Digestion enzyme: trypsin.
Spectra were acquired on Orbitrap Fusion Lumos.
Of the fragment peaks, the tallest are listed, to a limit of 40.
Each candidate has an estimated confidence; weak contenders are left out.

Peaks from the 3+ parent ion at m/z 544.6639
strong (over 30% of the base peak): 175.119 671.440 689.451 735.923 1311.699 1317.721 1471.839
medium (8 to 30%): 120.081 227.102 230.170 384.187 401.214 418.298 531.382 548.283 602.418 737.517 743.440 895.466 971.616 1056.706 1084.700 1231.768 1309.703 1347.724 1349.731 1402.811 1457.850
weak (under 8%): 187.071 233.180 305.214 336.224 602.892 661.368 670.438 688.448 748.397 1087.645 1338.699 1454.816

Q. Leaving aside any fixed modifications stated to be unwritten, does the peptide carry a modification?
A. Yes, the following: a TMTpro tag on the N-terminus and a TMTpro tag on K1.

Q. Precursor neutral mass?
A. Computed: 1630.970 Da. Method: (m/z − 1.00728) × 3.

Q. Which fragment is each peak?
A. 175.119 y(1); 401.214 y(3); 548.283 y(4); 661.368 y(5); 748.397 y(6); 895.466 y(7); 737.517 b(1); 971.616 b(3); 1084.700 b(4); 1231.768 b(5); 1457.850 b(7); 384.187 y(3)-NH3; 1056.706 a(4); 120.081 imm(F); 305.214 cleaved tag

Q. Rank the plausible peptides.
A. [+304.2071]-K[+304.2071]FSLFPER
Conf.: very high, 99%

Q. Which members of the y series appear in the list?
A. y1, y3, y4, y5, y6 and y7.

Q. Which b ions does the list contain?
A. b1, b3, b4, b5 and b7.

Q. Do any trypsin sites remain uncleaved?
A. The peptide has 1, after K1.

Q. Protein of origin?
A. Integrin alpha-6 (Itga6, Q61739), residues 914 to 921 (shared; other genes: 1).